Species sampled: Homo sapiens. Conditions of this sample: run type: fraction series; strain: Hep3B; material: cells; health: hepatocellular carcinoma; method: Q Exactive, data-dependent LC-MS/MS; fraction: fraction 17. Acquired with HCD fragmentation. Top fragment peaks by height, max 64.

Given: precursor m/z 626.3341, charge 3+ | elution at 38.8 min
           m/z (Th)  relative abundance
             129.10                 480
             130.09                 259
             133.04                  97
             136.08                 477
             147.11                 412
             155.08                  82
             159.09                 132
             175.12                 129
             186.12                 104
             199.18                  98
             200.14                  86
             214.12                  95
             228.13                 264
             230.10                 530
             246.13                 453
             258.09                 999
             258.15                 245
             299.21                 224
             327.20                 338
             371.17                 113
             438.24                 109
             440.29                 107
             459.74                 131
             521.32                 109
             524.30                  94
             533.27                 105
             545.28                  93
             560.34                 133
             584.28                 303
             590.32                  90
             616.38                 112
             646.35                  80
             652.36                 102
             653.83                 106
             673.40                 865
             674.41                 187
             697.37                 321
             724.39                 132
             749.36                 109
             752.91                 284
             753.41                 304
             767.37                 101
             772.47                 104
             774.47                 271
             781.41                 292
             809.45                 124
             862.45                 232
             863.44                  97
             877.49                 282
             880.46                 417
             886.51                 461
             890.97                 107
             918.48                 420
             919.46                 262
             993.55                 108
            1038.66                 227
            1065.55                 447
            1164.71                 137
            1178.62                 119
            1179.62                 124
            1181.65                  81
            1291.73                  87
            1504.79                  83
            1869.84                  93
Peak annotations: 147.11 is y1 +K; 438.24 is y3 +YQ; 652.36 is y5 +TL; 781.41 is y6 +E; 918.48 is y7 +H; 459.74 is y7^2; 1065.55 is y8 +F; 533.27 is y8^2; 1178.62 is y9 +L; 1291.73 is y10 +I; 646.35 is y10^2; 724.39 is y12^2 +GV; 752.91 is y13^2 +G; 809.45 is y14^2 +I; 129.10 is y1-H2O; 130.09 is y1-NH3; 258.15 is y2-NH3; 214.12 is int(GGV); 228.13 is int(IGG); 327.20 is int(IGGV); 136.08 is Y immonium; 753.41 is y13^2 13C; 1179.62 is y9 13C
Matches: {"(carb)-Q(deam)SIGGVILFHETLYQK": "low, 60%", "(carb)-QSIGGVILFHETLYQK as its M+1 isotope": "very low, 35%"}
Protein match: Fructose-bisphosphate aldolase B (ALDOB, P05062)